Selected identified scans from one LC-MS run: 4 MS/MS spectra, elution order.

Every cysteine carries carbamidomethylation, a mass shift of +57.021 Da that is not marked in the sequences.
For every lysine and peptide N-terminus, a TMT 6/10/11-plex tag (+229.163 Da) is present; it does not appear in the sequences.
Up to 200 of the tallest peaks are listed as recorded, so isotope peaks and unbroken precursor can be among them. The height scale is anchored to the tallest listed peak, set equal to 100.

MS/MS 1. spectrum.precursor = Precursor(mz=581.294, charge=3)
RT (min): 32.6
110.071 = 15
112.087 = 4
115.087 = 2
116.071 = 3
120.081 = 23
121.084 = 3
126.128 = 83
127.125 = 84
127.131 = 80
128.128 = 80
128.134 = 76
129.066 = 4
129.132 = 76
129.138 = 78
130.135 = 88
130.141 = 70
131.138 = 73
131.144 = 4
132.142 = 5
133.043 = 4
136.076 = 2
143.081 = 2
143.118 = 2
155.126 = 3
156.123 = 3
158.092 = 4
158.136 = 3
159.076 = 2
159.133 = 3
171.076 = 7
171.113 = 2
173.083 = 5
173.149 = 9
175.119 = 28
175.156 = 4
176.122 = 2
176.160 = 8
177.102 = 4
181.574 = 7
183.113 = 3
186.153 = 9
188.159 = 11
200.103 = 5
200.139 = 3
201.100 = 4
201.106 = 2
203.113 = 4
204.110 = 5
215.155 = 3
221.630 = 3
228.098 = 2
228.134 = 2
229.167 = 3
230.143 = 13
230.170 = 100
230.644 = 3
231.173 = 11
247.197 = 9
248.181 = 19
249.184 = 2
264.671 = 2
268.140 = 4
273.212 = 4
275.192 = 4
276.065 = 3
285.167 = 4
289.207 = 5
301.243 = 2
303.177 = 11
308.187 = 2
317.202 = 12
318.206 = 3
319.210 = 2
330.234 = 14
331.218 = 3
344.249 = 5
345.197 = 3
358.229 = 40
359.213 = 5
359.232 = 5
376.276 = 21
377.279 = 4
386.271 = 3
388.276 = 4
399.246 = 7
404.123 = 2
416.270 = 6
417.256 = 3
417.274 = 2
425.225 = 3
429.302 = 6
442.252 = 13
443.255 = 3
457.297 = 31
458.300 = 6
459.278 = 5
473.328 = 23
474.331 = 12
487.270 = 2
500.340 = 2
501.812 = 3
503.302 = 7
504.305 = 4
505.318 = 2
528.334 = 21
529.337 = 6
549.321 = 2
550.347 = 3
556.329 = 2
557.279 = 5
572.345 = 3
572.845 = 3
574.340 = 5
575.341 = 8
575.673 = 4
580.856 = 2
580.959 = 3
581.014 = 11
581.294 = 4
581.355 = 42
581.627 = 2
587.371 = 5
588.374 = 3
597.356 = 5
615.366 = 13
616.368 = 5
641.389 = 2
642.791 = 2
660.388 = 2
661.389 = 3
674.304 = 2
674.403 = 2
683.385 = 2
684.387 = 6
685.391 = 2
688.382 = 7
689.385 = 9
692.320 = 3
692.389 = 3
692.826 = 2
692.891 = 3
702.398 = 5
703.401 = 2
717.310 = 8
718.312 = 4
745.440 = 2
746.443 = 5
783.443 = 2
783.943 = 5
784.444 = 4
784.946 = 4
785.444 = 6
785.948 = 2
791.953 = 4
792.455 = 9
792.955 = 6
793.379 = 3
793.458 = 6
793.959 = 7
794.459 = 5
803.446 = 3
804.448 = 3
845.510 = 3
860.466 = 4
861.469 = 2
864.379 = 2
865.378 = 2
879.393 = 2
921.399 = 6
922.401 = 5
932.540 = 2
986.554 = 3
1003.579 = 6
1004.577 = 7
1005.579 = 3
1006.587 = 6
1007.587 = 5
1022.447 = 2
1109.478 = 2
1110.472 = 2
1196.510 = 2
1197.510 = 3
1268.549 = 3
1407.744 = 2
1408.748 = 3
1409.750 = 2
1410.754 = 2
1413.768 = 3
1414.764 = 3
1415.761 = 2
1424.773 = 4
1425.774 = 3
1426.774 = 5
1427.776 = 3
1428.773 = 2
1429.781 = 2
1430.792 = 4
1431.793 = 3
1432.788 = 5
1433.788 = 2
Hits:
1. QVASSTGFCDQRR isolated at M+1, 0.99
Share of listed intensity explained: 67%
Neutral mass: 1740.860 Da (M+1 peak)
Residues whose order the peaks leave open: F8-D10
Annotated peaks: R-NH3 immonium (112.087), F immonium (120.081), F immonium 13C (121.084), tag reporter (126.128), tag reporter (127.125), tag reporter (127.131), tag reporter (128.128), tag reporter (128.134), tag reporter (129.132), tag reporter (129.138), tag reporter (130.135), tag reporter (130.141), tag reporter (131.138), tag reporter (131.144), tag reporter 13C (132.142), C(cam) immonium (133.043), y1-NH3 (158.092), y1 (175.119), y1 13C (176.122), y3-NH3(2+) (221.630), y3(2+) (230.143), intact tag (230.170), y3(2+) 13C (230.644), intact tag 13C (231.173), a1 (330.234), y2 (331.218), b1 (358.229), b1 13C (359.232), int(CDQ) (404.123), a2 (429.302), y3-NH3 (442.252), y3-NH3 13C (443.255), b2 (457.297), b2 13C (458.300), y3 (459.278), a3 (500.340), b3 (528.334), b3 13C (529.337), y4-NH3 (557.279), p(3+) (580.959), p(3+) 13C (581.294), p(3+) 13C2 (581.627), a4 (587.371), a4 13C (588.374), b4-H2O (597.356), b4 (615.366), b4 13C (616.368), y11(2+) (642.791), a5 (674.403), b5-H2O (684.387), b5-H2O 13C (685.391), y12(2+) (692.320), y12(2+) 13C (692.826), b5 (702.398), b5 13C (703.401), y5-NH3 (717.310), y5-NH3 13C (718.312), b6 (803.446), b6 13C (804.448), b7 (860.466), b7 13C (861.469), y6-NH3 (864.379), y6-NH3 13C (865.378), y7-NH3 (921.399), y7-NH3 13C (922.401), y8-NH3 (1022.447), y9-NH3 (1109.478), y9-NH3 13C (1110.472), y10-NH3 (1196.510), y10-NH3 13C (1197.510)

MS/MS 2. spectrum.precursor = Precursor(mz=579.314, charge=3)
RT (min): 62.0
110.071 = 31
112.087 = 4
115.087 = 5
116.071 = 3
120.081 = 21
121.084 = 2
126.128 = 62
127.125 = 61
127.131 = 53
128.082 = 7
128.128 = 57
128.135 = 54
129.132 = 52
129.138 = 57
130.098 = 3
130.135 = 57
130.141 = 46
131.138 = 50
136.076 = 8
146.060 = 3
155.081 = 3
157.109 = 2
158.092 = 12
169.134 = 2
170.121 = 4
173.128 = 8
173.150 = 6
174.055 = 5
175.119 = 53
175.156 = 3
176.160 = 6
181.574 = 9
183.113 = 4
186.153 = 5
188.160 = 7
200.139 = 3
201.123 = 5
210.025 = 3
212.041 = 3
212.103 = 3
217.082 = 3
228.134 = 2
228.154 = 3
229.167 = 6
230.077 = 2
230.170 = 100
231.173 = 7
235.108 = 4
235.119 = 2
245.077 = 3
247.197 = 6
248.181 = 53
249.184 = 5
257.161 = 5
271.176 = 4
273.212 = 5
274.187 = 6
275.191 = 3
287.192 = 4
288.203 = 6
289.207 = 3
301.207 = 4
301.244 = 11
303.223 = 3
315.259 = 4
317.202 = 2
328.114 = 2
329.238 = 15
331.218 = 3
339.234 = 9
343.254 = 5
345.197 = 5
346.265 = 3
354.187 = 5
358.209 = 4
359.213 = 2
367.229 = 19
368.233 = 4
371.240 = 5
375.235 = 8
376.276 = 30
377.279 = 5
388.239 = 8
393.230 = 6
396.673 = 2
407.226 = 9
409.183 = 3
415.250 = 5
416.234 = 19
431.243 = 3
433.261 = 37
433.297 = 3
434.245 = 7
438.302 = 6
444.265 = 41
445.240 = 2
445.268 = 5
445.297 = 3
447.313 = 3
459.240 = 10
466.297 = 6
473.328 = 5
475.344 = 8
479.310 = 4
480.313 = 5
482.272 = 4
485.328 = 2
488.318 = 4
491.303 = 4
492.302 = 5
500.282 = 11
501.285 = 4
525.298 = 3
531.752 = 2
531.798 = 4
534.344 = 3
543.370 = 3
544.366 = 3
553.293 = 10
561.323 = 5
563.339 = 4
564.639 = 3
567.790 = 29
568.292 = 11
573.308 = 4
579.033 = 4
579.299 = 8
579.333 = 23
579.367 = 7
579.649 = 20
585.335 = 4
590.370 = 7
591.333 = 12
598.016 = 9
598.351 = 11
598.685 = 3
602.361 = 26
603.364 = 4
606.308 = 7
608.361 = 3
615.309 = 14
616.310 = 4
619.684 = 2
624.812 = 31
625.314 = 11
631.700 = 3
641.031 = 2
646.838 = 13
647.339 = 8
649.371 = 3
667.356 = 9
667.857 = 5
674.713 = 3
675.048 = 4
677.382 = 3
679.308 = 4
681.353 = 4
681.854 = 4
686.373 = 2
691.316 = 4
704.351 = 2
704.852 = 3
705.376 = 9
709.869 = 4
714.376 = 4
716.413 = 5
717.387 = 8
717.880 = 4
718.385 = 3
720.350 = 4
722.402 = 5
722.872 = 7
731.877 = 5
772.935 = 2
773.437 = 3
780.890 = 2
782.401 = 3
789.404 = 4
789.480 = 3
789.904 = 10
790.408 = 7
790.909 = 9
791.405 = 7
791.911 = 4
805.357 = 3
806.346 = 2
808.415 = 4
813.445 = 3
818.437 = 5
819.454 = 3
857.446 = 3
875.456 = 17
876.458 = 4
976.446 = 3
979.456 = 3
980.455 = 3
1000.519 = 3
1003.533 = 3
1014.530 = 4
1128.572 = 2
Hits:
1. VDFNRGTDNITVR, 0.99
Share of listed intensity explained: 56%
Neutral mass: 1734.920 Da
Residues whose order the peaks leave open: none
Annotated peaks: R-NH3 immonium (112.087), F immonium (120.081), F immonium 13C (121.084), tag reporter (126.128), tag reporter (127.125), tag reporter (127.131), tag reporter (128.128), tag reporter (128.135), tag reporter (129.132), tag reporter (129.138), tag reporter (130.135), tag reporter (130.141), tag reporter (131.138), y1-H2O (157.109), y1-NH3 (158.092), y1 (175.119), intact tag (230.170), intact tag 13C (231.173), y2-NH3 (257.161), y2 (274.187), a1 (301.244), b1 (329.238), y3-NH3 (358.209), y3 (375.235), b5(2+) (431.243), b2 (444.265), b2 13C (445.268), y4 (488.318), a3 (563.339), b8(2+) (567.790), b8(2+) 13C (568.292), y10(2+) (573.308), y5-NH3 (585.335), b3 (591.333), y5 (602.361), y5 13C (603.364), b9(2+) (624.812), b9(2+) 13C (625.314), y11(2+) (646.838), y11(2+) 13C (647.339), a4 (677.382), b10(2+) (681.353), b10(2+) 13C (681.854), y12(2+) (704.351), y12(2+) 13C (704.852), b4 (705.376), y6 (717.387), y6 13C (718.385), b11-H2O(2+) (722.872), b11(2+) (731.877), y7 (818.437), y8-H2O (857.446), y8 (875.456), y8 13C (876.458), y9-NH3 (1014.530), y10-NH3 (1128.572)

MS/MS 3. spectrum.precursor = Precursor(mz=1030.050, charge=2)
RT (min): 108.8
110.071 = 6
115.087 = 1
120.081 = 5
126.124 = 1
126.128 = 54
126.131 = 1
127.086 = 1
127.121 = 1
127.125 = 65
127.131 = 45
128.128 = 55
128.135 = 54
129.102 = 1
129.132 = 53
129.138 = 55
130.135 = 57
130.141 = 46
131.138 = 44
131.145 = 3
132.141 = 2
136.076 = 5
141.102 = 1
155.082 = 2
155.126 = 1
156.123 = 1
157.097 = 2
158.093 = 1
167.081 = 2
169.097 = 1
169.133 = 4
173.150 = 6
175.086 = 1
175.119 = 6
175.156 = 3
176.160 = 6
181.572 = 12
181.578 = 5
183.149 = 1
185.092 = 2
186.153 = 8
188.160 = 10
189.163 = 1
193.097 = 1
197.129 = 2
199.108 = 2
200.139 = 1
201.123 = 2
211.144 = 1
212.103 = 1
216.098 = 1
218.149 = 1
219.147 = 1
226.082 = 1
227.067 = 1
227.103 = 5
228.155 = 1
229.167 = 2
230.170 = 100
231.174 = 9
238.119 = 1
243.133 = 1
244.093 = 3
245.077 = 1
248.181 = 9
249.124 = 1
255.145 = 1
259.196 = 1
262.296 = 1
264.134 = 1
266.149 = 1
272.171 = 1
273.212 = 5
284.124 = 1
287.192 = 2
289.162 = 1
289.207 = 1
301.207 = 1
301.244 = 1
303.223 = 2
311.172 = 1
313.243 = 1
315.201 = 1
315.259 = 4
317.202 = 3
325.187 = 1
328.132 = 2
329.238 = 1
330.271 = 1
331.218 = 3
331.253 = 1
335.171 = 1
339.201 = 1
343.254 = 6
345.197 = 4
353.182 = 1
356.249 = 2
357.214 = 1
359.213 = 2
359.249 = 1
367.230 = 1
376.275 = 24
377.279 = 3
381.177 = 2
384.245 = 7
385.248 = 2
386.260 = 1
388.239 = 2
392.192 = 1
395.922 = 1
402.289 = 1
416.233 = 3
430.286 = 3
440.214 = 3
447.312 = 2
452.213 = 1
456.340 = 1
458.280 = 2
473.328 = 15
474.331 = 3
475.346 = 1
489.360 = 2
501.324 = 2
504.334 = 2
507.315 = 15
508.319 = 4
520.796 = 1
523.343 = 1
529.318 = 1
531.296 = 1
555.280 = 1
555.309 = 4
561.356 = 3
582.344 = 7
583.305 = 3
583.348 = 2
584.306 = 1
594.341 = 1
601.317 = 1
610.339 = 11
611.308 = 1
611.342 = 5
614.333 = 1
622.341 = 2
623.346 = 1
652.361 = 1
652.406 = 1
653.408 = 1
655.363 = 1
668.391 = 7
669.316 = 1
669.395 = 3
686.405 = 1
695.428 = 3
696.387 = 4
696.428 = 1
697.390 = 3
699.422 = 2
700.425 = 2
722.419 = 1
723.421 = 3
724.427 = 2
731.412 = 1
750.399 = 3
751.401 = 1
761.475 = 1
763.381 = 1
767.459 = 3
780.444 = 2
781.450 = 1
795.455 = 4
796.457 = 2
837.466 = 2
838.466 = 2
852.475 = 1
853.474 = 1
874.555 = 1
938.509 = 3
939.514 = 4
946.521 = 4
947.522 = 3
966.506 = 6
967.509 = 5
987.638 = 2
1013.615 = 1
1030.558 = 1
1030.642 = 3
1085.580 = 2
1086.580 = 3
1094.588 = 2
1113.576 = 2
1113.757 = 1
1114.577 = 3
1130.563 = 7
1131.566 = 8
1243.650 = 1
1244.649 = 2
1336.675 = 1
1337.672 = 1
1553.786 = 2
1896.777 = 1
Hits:
1. PGPELGGEFPVQDMK, 0.99
Share of listed intensity explained: 70%
Neutral mass: 2058.085 Da
Residues whose order the peaks leave open: P1-G2, P3-E4, P10-V11
Annotated peaks: F immonium (120.081), tag reporter (126.124), tag reporter (126.128), tag reporter (126.131), tag reporter (127.121), tag reporter (127.125), tag reporter (127.131), tag reporter (128.128), tag reporter (128.135), tag reporter (129.132), tag reporter (129.138), tag reporter (130.135), tag reporter (130.141), tag reporter (131.138), tag reporter (131.145), tag reporter 13C (132.141), intact tag (230.170), intact tag 13C (231.174), a2 (356.249), y1-NH3 (359.249), y1 (376.275), y1 13C (377.279), b2 (384.245), b2 13C (385.248), y2 (507.315), y2 13C (508.319), a4 (582.344), a4 13C (583.348), b4 (610.339), b4 13C (611.342), y3 (622.341), y3 13C (623.346), a5 (695.428), a5 13C (696.428), b5 (723.421), b5 13C (724.427), y4 (750.399), y4 13C (751.401), b6 (780.444), b6 13C (781.450), b7 (837.466), b7 13C (838.466), a8 (938.509), y6 (946.521), y6 13C (947.522), b8 (966.506), b8 13C (967.509), a9 (1085.580), b9 (1113.576), y10 (1336.675), y10 13C (1337.672)

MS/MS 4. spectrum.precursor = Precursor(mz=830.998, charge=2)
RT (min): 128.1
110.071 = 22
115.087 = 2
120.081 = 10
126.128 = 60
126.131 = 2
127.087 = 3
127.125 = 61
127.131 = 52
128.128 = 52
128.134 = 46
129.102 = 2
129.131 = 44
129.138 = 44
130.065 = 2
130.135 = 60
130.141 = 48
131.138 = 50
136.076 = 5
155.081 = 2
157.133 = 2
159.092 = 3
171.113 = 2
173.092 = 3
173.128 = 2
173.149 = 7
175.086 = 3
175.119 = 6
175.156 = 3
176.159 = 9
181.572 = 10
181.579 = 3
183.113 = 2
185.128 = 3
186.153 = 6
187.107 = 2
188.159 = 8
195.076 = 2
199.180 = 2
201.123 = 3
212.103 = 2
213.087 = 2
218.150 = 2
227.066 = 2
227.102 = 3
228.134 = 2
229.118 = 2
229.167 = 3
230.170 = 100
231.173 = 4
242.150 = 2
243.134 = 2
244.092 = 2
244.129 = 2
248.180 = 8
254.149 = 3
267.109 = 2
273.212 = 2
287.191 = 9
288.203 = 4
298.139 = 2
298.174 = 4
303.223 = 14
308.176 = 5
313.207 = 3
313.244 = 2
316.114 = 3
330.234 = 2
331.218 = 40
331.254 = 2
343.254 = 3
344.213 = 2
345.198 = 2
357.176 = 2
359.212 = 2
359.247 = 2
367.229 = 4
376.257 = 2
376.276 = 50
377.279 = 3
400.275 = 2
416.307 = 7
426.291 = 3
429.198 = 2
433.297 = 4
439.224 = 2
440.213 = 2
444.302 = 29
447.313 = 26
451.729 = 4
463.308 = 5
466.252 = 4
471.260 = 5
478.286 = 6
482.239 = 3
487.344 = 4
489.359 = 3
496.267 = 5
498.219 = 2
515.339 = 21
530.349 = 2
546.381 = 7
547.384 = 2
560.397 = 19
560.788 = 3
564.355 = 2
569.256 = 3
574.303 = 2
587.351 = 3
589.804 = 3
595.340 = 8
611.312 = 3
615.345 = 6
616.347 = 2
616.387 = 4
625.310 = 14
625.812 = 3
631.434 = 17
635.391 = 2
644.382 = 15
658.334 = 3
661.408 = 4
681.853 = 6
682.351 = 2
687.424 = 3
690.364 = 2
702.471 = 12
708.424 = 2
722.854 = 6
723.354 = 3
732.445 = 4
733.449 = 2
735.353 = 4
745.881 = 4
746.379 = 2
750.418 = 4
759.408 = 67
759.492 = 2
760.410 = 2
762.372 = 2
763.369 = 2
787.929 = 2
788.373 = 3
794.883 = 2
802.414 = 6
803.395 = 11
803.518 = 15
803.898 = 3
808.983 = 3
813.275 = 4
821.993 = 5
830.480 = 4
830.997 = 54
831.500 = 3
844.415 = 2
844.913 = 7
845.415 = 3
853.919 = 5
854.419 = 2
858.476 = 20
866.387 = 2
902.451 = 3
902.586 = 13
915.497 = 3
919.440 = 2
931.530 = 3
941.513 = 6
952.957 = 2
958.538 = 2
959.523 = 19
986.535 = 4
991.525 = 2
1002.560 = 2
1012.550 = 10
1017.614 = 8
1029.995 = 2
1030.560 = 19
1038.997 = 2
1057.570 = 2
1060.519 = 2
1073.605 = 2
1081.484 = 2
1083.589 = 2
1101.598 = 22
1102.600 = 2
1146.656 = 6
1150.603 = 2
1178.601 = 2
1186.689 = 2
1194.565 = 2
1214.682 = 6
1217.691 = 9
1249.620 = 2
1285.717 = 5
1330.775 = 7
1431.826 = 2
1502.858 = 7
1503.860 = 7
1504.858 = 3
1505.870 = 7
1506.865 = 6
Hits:
1. TLAEDVTAALAK, 0.99
Share of listed intensity explained: 71%
Neutral mass: 1659.981 Da
Residues whose order the peaks leave open: none
Annotated peaks: tag reporter (126.128), tag reporter (126.131), tag reporter (127.125), tag reporter (127.131), tag reporter (128.128), tag reporter (128.134), tag reporter (129.131), tag reporter (129.138), tag reporter (130.135), tag reporter (130.141), tag reporter (131.138), int(TA-H2O) (155.081), int(LA-CO) (157.133), int(TA) (173.092), int(VT-CO) (173.128), int(VT-H2O) (183.113), int(LA) (185.128), int(VT) (201.123), intact tag (230.170), intact tag 13C (231.173), int(TAA) (244.129), a1 (303.223), int(AED) (316.114), b1 (331.218), y1-NH3 (359.247), y1 (376.276), y1 13C (377.279), a2 (416.307), b2-H2O (426.291), int(LAED) (429.198), b2 (444.302), y2 (447.313), a3 (487.344), b3 (515.339), y3 (560.397), a4 (616.387), y4 (631.434), b4 (644.382), y5 (702.471), b5 (759.408), b5 13C (760.410), y6 (803.518), p-H2O(2+) (821.993), a6 (830.480), p(2+) (830.997), p(2+) 13C (831.500), b6 (858.476), y7 (902.586), a7 (931.530), b7-H2O (941.513), b7 (959.523), a8 (1002.560), b8-H2O (1012.550), y8 (1017.614), b8 (1030.560), a9 (1073.605), b9-H2O (1083.589), b9 (1101.598), b9 13C (1102.600), y9 (1146.656), a10 (1186.689), b10 (1214.682), y10 (1217.691), b11 (1285.717), y11 (1330.775)

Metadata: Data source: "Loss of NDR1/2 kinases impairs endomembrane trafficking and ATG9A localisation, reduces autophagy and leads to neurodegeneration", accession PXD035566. The sample originates from Mus musculus. Experimental condition: strain: C57BL/6J background; material: hippocampus; time: postnatal day 20; extract: total proteome (phospho-enrichment flow-through), high-pH reversed-phase fraction; tmt mix: 5 control and 5 Ndr1/2 double knockout hippocampi; fraction: high-pH fraction 4. Digested with trypsin. Instrument: Orbitrap Eclipse (fragmentation by HCD).